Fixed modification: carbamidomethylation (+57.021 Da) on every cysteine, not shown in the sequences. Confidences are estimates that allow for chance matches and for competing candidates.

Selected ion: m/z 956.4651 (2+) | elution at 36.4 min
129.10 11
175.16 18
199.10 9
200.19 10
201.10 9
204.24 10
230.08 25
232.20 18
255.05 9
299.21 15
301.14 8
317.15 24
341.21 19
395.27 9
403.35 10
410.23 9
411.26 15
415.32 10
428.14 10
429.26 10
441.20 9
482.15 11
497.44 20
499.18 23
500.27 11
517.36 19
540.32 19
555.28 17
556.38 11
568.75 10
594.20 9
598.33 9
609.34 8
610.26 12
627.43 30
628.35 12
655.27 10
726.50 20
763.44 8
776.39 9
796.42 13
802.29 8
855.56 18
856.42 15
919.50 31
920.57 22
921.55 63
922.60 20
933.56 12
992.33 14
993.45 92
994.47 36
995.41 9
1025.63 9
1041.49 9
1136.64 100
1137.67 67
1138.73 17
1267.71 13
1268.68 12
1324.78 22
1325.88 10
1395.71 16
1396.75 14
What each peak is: 204.24 -> y2 +GK, 341.21 -> y3 +H, 540.32 -> y5 +AQ, 627.43 -> y6 +S, 726.50 -> y7 +V, 855.56 -> y8 +E, 1136.64 -> y11 +PAI, 1324.78 -> y13 +GM, 1395.71 -> y14 +A, 517.36 -> b5, 776.39 -> b8 +AGM, 199.10 -> b2-H2O, 429.26 -> b4-NH3, 1267.71 -> y12 or b13-H2O, 1137.67 -> y11 13C, 1325.88 -> y13 13C, 1396.75 -> y14 13C
Peptide candidates: {"ESTQAAGMPAIEVSAQHGK": "99%"}
Mods: none
Precursor error: +0.0 ppm
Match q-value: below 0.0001
Residues whose order the peaks leave open: E1-A5, G7-M8, P9-I11, A15-Q16, G18-K19

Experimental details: The sample was obtained from Mycolicibacterium smegmatis. Sample details: material: whole cells; medium: Middlebrook 7H9; time: mid-exponential phase (OD600 0.8); genotype: wild type. Proteins were digested with trypsin. The data come from Orbitrap Fusion. Expect fragment mass errors of up to 0.5 m/z.